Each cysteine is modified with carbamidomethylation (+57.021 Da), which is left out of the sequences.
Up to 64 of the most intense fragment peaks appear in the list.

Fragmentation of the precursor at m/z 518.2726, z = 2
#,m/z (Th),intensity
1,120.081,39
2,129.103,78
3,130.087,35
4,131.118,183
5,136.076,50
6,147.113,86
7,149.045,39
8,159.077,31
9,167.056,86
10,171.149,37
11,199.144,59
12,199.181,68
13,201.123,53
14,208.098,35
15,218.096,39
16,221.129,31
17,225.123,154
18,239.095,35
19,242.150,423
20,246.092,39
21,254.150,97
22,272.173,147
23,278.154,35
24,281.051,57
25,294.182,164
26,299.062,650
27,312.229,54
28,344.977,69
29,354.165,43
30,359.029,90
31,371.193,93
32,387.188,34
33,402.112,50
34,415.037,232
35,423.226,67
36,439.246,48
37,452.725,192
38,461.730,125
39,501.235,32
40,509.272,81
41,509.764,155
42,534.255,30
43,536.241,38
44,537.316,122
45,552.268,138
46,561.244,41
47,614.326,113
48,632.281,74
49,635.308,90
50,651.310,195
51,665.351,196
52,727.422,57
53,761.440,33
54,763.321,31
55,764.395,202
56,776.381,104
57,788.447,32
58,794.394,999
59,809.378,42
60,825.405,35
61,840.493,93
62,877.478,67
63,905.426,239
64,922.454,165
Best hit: LQELEEFK (medium) / LQEIEEFK (very low)
Neutral mass: 1034.531 Da
Assigned peaks (best match): 147.11 [y1], 294.18 [y2], 423.23 [y3], 552.27 [y4], 665.35 [y5], 794.39 [y6], 922.45 [y7], 461.73 [y7++], 242.15 [b2], 371.19 [b3], 129.10 [y1-H2O], 130.09 [y1-NH3], 534.26 [y4-H2O], 776.38 [y6-H2O], 905.43 [y7-NH3], 452.73 [y7-H2O++], 225.12 [b2-NH3], 354.17 [b3-NH3], 509.27 [p-H2O++], 509.76 [p-NH3++], 120.08 [imm F]

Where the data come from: The sample derives from Homo sapiens. Fragmentation mode: HCD.